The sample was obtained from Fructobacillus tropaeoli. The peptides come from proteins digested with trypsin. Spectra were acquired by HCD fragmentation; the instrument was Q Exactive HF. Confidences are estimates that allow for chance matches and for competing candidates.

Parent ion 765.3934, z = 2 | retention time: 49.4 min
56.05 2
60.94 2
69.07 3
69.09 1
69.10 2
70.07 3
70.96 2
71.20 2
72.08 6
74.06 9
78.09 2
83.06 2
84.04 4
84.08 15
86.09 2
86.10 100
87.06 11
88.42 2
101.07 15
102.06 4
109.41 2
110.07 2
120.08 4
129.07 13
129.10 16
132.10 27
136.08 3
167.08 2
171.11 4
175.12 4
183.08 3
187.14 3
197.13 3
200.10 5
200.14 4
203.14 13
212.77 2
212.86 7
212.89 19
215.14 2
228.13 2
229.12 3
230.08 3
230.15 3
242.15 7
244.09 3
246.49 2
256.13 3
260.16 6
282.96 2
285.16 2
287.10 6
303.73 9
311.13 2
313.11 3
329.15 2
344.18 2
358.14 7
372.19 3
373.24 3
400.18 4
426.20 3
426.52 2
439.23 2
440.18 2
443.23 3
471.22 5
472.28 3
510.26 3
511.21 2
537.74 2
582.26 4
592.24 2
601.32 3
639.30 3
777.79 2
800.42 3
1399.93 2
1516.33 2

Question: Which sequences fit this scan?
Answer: {"KTLEEAQAGDNIGAL": "99%"}

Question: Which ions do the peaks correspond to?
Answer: 74.06 Imm-T | 84.04 Imm-E-H2O | 84.08 Imm-K-NH3 | 86.10 Imm-L/I | 87.06 Imm-N | 101.07 Imm-Q | 102.06 Imm-E | 132.10 y1 | 203.14 y2 | 230.15 b2 | 242.15 y3-H2O | 244.09 int AGD | 260.16 y3 | 285.16 int NIG | 287.10 int GDN | 311.13 int EAQ-H2O | 329.15 int EAQ | 344.18 int TLE | 358.14 int AGDN | 373.24 y4 | 400.18 int EAQA | 472.28 b4 | 601.32 b5 | 800.42 b7

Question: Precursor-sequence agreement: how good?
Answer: Calc. m/z 765.3939, error -0.7 ppm.